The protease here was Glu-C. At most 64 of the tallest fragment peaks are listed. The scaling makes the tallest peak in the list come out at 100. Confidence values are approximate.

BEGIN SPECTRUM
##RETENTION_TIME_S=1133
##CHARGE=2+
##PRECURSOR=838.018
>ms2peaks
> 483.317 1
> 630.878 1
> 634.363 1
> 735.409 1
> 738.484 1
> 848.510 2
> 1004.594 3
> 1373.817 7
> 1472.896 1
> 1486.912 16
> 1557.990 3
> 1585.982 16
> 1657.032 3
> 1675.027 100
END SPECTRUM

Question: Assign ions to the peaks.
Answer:
* 1675.027 = precursor
* 1585.982 = b15
* 1486.912 = b14
* 1373.817 = b13
* 1004.594 = b10
* 1557.990 = a15
* 848.510 = b8
* 630.878 = b12++
* 634.363 = b6
* 735.409 = b7

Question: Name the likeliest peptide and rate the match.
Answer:
1) HALLAQTLGVKQLIVA 99%